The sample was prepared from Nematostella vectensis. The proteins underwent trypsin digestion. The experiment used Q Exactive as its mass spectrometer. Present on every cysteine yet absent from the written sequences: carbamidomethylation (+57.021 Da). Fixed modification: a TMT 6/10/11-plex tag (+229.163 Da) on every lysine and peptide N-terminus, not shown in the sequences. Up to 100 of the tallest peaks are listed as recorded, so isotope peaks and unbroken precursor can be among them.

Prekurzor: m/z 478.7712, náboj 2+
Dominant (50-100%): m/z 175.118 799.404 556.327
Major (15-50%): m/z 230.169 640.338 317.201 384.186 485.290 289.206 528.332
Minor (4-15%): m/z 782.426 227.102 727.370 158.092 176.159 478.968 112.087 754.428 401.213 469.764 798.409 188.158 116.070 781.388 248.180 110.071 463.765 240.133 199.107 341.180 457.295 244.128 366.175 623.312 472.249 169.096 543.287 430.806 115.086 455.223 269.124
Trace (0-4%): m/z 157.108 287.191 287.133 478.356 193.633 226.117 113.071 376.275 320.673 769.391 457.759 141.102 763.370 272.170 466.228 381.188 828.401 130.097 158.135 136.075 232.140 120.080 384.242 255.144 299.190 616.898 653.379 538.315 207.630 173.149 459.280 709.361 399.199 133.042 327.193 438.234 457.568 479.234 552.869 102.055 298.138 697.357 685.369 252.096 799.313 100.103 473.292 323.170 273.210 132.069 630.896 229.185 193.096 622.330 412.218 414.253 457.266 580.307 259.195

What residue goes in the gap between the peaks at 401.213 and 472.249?
The gap comes to 71.036. The residue that fits is alanine (A), residue mass 71.037.

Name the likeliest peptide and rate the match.
SPAAPER - very high

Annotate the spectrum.
102.055 imm(E)
112.087 imm(R-NH3)
141.102 internal PA-CO
157.108 y(1)-H2O+
158.092 y(1)-NH3+
169.096 internal PA
175.118 y(1)+
199.107 internal PE-CO
227.102 internal PE
230.169 whole tag
240.133 internal PAA
287.133 y(2)-NH3+
289.206 a(1)+
298.138 internal APE
317.201 b(1)+
320.673 y(6)++
384.186 y(3)-NH3+
401.213 y(3)+
414.253 b(2)+
455.223 y(4)-NH3+
457.295 a(3)+
466.228 internal PAAPE
469.764 precursor-H2O++
472.249 y(4)+
485.290 b(3)+
528.332 a(4)+
538.315 b(4)-H2O+
543.287 y(5)+
556.327 b(4)+
622.330 y(6)-H2O+
623.312 y(6)-NH3+
640.338 y(6)+
653.379 b(5)+
754.428 a(6)+
782.426 b(6)+